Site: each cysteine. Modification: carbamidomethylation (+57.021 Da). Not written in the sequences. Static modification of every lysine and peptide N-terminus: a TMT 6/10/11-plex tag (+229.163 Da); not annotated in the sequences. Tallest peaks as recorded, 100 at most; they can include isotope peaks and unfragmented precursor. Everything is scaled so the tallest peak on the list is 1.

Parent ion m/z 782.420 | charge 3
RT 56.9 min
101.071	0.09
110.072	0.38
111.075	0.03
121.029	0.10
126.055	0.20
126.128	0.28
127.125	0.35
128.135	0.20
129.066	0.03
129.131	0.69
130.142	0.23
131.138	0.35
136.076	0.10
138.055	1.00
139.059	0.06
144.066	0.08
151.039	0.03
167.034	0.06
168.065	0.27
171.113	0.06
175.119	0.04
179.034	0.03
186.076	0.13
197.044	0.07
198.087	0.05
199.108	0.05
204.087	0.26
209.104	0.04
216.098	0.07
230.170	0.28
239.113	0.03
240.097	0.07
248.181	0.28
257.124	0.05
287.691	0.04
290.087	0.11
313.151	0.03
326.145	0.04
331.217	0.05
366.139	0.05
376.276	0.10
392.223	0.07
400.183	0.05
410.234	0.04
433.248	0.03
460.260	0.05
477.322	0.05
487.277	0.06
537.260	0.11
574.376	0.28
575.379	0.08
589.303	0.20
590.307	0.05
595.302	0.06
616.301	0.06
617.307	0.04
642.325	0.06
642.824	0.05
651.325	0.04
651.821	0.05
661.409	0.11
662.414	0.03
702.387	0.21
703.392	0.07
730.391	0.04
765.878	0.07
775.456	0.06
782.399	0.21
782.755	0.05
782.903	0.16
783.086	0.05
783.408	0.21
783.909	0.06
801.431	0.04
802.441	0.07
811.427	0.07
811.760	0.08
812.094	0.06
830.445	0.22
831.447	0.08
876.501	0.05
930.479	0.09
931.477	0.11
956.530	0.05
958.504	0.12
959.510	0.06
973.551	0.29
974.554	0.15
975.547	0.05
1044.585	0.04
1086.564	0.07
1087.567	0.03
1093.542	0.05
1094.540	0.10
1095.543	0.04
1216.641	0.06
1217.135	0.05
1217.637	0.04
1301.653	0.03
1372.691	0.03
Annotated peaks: 376.276 -> y(1) +K, 477.322 -> y(2) +T, 574.376 -> y(3) +P, 287.691 -> y(3)^2, 661.409 -> y(4) +S, 775.456 -> y(5) +N, 876.501 -> y(6) +T, 973.551 -> y(7) +P, 487.277 -> y(7)^2, 1044.585 -> y(8) +A, 331.217 -> b(1) +T, 460.260 -> b(2) +E, 589.303 -> b(3) +E, 702.387 -> b(4) +L, 830.445 -> b(5) +Q, 958.504 -> b(6) +Q, 1086.564 -> b(7) +Q, 1301.653 -> b(9) +NT, 1372.691 -> b(10) +A, 956.530 -> y(7)-17, 313.151 -> PTN internal, 400.183 -> PTNS internal, 101.071 -> imm. Q, 230.170 -> intact tag, 126.128 -> reporter, 127.125 -> reporter, 128.135 -> reporter, 129.131 -> reporter, 130.142 -> reporter, 131.138 -> reporter, 575.379 -> y(3) isotope, 590.307 -> b(3) isotope, 662.414 -> y(4) isotope, 703.392 -> b(4) isotope, 831.447 -> b(5) isotope, 959.510 -> b(6) isotope, 974.554 -> y(7) isotope, 1087.567 -> b(7) isotope
Sequences that fit:
  TEELQQQNTAPTNSPTK, probability 0.99
Modified residues: only the fixed ones; Calculated mass: 2344.2276 Da; Organism: Bos taurus; Observed mass: 2344.238 Da

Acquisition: Organism(s): Bos taurus. Recorded for this sample: material: serum. Proteolytic enzyme: trypsin. Mass spectrometer: Q Exactive.